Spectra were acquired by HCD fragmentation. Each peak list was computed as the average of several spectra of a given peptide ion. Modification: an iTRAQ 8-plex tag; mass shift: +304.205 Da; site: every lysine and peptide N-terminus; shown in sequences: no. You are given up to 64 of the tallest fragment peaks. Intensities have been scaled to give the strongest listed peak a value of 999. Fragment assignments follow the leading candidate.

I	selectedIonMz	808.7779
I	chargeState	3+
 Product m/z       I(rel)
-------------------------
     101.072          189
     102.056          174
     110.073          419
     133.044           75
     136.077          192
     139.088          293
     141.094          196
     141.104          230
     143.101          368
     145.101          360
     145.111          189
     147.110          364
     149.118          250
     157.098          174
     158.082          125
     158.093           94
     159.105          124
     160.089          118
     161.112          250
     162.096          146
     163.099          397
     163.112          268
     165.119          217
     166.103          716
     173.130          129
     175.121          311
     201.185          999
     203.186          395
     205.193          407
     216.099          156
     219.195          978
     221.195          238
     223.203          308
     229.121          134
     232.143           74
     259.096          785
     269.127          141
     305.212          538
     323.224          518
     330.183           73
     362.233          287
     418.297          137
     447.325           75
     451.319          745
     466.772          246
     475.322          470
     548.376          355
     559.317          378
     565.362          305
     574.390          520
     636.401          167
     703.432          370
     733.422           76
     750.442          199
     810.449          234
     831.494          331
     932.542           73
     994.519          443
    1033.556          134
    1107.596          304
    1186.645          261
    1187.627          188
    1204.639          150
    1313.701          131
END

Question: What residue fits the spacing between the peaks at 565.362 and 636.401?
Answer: The observed gap, 71.039, agrees with the residue mass of alanine (A), 71.037.

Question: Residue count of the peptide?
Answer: The peptide is 17 residues long.

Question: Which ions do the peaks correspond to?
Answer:
451.319  y1 +K
565.362  y2 +N
636.401  y3 +A
750.442  y4 +N
994.519  y6 +N[+0.9840]E
1107.596  y7 +L
362.233  b1 +G
475.322  b2 +L
574.390  b3 +V
703.432  b4 +E
831.494  b5 +Q
932.542  b6 +T
1204.639  b9 +NAS
733.422  y4-NH3
1186.645  b9-H2O
1187.627  b9-NH3
447.325  a2
101.072  Q immonium
102.056  E immonium
305.212  intact tag

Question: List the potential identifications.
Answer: GLVEQTNASLLN[+0.9840]ENANK
Chance of being right: 0.98